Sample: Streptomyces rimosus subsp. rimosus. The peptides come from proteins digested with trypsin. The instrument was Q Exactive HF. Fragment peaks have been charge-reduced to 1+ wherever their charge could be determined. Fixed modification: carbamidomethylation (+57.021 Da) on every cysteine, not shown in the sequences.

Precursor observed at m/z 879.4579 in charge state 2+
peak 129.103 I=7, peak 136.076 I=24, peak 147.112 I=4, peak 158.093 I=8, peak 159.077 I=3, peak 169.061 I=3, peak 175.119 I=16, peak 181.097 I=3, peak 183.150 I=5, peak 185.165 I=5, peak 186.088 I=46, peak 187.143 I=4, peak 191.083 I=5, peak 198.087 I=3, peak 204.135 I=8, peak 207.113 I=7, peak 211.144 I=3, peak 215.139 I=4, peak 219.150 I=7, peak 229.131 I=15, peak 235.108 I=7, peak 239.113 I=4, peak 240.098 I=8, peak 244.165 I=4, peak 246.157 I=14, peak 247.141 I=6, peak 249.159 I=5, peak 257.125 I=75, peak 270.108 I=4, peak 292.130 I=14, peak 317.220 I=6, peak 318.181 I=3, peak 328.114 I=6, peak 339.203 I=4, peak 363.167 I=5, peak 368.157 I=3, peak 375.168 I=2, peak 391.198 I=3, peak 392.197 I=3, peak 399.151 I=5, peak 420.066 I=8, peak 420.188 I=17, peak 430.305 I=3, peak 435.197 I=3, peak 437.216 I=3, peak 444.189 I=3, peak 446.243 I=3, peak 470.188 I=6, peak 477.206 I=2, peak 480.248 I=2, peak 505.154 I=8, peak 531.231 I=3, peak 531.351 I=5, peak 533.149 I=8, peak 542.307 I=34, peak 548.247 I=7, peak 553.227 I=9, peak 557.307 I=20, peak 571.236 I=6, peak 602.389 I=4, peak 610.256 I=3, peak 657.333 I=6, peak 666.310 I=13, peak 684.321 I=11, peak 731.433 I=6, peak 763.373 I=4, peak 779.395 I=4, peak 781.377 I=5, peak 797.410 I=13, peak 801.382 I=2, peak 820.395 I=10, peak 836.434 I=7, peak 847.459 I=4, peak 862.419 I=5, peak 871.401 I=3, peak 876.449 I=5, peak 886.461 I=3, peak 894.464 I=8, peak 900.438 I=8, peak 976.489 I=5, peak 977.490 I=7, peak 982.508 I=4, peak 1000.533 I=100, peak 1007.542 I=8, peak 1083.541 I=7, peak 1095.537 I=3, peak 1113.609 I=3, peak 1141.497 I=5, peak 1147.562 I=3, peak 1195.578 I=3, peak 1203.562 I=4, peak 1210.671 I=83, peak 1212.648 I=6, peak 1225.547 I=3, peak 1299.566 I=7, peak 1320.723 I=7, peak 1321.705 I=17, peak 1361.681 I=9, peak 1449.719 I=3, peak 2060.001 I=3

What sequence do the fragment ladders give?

The precursor sits at m/z 879.4579 with charge 2+, so the neutral mass is 1756.901 Da.

y ions, from the C-terminus, starting at water plus a proton (19.018):
y1 147.112: +128.094 = K
y2 204.135: +57.023 = G
y3 317.220: +113.085 = L/I
y4 430.305: +113.085 = L/I
y5 531.351: +101.046 = T
y6 602.389: +71.038 = A
y7 731.433: +129.044 = E
y? 1000.533: +269.100 = residues left unassigned
y? 1113.609: +113.076 = L/I
y? 1210.671: +97.062 = P
Last y ion to whole peptide (MH+): 547.24 = residues left unassigned

b series, N-terminal end first, starting from the mass of a proton (1.007):
b2 186.088: +185.081 = maybe A + N, or G + Q; order not shown
b3 257.125: +71.037 = A
b4 420.188: +163.063 = Y
b5 548.247: +128.059 = Q

The steps fix {185.081}AYQPL{269.100}EATLLGK, where a mass stands for residues that they leave open. Each L may be isoleucine.

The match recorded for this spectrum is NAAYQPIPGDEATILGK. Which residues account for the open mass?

Gap 185.081 -> NA (185.080)
Gap 269.100 -> PGD (269.101)
Its calculated mass is 1756.900 Da, and the precursor gives 1756.901.

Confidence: 0.99
Assignments:
m/z 129.103: y1-18
m/z 136.076: immonium Y
m/z 147.112: y1
m/z 158.093: a2
m/z 169.061: b2-17
m/z 183.150: PI-28 internal
m/z 186.088: b2
m/z 187.143: TI-28 internal
m/z 204.135: y2
m/z 207.113: AY-28 internal
m/z 211.144: PI internal
m/z 215.139: TI internal
m/z 229.131: a3
m/z 235.108: AY internal
m/z 239.113: b3-18
m/z 240.098: b3-17
m/z 257.125: b3
m/z 270.108: PGD internal
m/z 292.130: YQ internal
m/z 317.220: y3
m/z 339.203: QPI internal
m/z 363.167: AYQ internal
m/z 392.197: a4
m/z 399.151: PGDE internal
m/z 420.188: b4
m/z 430.305: y4
m/z 470.188: PGDEA internal
m/z 480.248: PIPGD internal
m/z 531.351: y5
m/z 548.247: b5
m/z 557.307: y11^2
m/z 571.236: PGDEAT internal
m/z 602.389: y6
m/z 731.433: y7
m/z 886.461: y9-17
m/z 1000.533: y10
m/z 1113.609: y11
m/z 1210.671: y12
m/z 1320.723: y13-18
m/z 1321.705: y13-17